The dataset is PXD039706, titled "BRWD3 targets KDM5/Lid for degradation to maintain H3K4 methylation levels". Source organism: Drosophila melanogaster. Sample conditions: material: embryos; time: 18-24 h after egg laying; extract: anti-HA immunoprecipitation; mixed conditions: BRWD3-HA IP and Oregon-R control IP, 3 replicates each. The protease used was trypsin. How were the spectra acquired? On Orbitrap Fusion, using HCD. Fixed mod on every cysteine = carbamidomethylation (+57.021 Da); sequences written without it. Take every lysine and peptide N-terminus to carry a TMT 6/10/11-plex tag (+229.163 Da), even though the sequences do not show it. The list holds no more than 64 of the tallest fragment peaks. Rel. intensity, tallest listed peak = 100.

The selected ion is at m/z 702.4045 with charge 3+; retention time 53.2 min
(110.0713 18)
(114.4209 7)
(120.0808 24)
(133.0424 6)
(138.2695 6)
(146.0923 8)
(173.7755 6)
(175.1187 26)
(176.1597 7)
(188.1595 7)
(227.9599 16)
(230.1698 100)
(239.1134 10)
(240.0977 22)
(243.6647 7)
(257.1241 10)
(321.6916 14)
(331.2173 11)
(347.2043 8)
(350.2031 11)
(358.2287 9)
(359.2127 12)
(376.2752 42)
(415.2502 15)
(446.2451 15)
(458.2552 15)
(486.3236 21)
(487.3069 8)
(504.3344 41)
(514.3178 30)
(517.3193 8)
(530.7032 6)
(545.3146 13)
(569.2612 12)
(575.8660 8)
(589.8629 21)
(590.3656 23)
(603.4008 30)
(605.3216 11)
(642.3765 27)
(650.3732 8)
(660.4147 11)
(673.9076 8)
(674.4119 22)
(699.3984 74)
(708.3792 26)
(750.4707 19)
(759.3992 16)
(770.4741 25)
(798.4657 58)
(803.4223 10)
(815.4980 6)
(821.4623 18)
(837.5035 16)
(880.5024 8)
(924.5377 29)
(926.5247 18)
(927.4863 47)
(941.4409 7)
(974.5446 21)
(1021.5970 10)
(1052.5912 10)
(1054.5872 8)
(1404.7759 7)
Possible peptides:
1. ESVYIKPAPVSETAR | 99%
Theoretical neutral mass: 2104.1934 Da
Error: -0.8 ppm
Cleavages seen: 9 of 14
Precursor neutral mass: 2104.192 Da
Order not shown by the fragments: P7-A8, P9-E12, T13-A14
Labelled peaks: 175.1187 y1, 230.1698 intact tag, 331.2173 a1, 347.2043 y3, 359.2127 b1, 446.2451 b2, 517.3193 a3, 545.3146 b3, 589.8629 b6(2+), 590.3656 b6(2+) M+1, 673.9076 b8(2+), 708.3792 b4, 759.3992 y7, 821.4623 b5, 927.4863 y9